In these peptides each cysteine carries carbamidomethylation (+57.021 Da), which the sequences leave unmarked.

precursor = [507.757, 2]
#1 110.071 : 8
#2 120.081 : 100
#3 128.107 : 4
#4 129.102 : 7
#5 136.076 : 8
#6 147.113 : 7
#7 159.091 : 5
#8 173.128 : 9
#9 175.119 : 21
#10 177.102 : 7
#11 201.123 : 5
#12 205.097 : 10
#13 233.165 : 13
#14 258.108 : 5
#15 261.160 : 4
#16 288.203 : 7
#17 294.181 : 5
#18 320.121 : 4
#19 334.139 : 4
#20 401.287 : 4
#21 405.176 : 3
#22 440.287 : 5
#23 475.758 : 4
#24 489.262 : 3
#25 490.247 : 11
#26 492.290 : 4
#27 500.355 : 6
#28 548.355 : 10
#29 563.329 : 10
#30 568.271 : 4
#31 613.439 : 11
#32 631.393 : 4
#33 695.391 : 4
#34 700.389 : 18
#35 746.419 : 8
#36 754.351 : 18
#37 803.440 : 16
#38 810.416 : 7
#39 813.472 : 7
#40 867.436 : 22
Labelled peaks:
- 175.119: y1
- 288.203: y2
- 401.287: y3
- 548.355: y4
- 695.391: y5
- 810.416: y6
- 867.436: y7
- 205.097: b2
- 320.121: b3
- 631.393: y5-CH4SO
- 746.419: y6-CH4SO
- 803.440: y7-CH4SO
- 177.102: a2
- 475.758: p-CH4SO++
- 233.165: int(FL-CO)
- 261.160: int(FL)
- 120.081: imm F
First choice: FGDM[Oxidation]FLLR
Confidence in the match: almost certain, 99%
Other candidates: none
Mods: oxidation on M4 | Molecular formula: C47H71N11O12S | Intensity explained: 60% | Bonds covered: 7 of 7 | Neutral mass: 1013.499 Da | Order taken from the database: none

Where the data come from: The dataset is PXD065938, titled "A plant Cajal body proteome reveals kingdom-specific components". Sample source (organism): Nicotiana benthamiana. Recorded for this sample: material: leaf nuclear fractions and isolated Cajal bodies; extract: fluorescence-activated sorted nuclei and particles, crosslink reversed; method: label-free, Orbitrap Exploris 480, top20 HCD; pooled peak list. Protein digestion was performed with trypsin. Fragment m/z values are singly charged equivalents where a charge could be assigned, and as recorded otherwise.